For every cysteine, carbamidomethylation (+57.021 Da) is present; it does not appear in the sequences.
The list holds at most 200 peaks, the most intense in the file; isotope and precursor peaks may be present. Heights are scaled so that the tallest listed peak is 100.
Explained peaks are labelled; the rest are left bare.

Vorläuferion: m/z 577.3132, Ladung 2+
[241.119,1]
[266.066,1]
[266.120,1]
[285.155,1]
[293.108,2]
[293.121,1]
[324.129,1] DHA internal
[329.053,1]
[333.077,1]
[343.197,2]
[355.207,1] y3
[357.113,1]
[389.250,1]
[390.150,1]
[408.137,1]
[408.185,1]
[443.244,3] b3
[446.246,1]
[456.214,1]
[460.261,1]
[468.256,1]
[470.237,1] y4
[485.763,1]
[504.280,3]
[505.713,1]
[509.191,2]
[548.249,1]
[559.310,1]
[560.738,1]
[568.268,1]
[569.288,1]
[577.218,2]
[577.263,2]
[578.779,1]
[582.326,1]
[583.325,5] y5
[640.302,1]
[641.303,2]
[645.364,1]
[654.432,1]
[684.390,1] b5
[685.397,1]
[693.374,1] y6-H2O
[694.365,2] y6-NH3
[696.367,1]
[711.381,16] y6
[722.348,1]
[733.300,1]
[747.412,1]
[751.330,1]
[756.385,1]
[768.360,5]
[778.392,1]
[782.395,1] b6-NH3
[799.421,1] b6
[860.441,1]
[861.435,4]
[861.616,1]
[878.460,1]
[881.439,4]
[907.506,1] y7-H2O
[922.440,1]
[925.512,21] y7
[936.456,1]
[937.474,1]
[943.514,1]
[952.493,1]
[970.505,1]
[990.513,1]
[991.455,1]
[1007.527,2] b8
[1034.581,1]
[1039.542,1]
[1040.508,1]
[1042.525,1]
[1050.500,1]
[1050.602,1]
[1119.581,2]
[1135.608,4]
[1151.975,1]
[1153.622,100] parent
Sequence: DIK(+86.04)QLDHAK, probability 90%
PTMs: hydroxyisobutyrylation on K3 | Formula: C50H84N14O17 | Calculated mass: 1152.6139 Da | Cleavages seen: 6 of 8 | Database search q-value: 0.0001

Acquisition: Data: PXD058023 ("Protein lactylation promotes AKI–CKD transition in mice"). Sample organism: Mus musculus. Recorded for this sample: material: kidney. Peptides were produced with trypsin as the protease. Acquisition was done on timsTOF Pro. Fragments with a clear isotope pattern were recalculated as singly charged ions.